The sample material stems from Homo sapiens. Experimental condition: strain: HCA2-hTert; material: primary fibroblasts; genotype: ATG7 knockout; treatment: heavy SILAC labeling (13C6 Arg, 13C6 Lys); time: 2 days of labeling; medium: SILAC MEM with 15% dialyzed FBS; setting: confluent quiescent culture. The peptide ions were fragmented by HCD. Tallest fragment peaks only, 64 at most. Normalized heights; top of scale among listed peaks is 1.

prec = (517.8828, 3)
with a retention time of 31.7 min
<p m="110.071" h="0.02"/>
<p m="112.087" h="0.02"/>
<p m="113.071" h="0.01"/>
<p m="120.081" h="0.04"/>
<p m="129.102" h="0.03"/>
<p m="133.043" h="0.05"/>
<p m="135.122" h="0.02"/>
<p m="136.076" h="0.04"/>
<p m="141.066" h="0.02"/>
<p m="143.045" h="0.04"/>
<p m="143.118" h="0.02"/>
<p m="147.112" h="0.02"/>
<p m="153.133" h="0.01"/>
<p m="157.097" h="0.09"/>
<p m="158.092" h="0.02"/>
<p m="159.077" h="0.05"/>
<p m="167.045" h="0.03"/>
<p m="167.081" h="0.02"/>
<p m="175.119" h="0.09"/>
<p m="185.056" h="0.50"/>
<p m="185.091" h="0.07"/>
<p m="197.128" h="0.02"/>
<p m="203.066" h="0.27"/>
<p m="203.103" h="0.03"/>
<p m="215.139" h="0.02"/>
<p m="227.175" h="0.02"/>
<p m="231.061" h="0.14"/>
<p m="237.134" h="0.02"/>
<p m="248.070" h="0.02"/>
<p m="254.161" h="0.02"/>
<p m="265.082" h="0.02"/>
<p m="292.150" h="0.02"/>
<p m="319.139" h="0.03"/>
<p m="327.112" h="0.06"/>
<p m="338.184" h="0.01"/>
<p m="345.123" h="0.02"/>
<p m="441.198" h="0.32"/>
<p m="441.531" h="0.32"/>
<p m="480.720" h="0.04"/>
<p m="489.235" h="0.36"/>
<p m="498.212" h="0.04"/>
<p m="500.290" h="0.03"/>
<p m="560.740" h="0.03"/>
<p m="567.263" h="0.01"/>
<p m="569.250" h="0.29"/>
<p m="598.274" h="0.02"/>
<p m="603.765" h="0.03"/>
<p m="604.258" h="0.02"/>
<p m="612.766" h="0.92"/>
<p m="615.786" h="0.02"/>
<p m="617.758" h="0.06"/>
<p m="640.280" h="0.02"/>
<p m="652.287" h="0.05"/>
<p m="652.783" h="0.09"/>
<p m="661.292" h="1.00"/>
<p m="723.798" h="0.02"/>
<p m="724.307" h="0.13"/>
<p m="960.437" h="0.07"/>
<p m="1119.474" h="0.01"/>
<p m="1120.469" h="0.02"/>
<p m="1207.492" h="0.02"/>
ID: DDPSC[Carbamidomethyl]PRPEC[Carbamidomethyl]YR (0.99)
Modified residues: carbamidomethylation on C5 and carbamidomethylation on C10; Intensity explained: 80%; Backbone bonds with an ion: 8 of 11; Order taken from the database: P6-R7, P8-E9
Annotation: 661.292 y10++ | 612.766 y9++ | 489.235 y7++ | 441.531 y10+++ isotope | 441.198 y10+++ | 569.250 y8++ | 203.066 a2 | 231.061 b2 | 724.307 y5 | 652.783 y10-NH3++ | 175.119 y1 | 157.097 int PS-CO | 185.091 int PS | 960.437 y7-NH3 | 327.112 int PSC[Carbamidomethyl]-H2O | 652.287 y10-H2O++ | 133.043 Imm-C(cam) | 136.076 Imm-Y | 498.212 y3 | 480.720 y7-NH3++ | 560.740 y8-NH3++ | 603.765 y9-H2O++ | 604.258 y9-NH3++ | 345.123 int PSC[Carbamidomethyl] | 1207.492 y9-NH3 | 248.070 int SC[Carbamidomethyl] | 112.087 Imm-R-NH3 | 158.092 y1-NH3 | 167.081 int PS-H2O | 254.161 int PR | 598.274 int PSC[Carbamidomethyl]PR | 1120.469 y8-NH3 | 1119.474 y8-H2O | 338.184 y2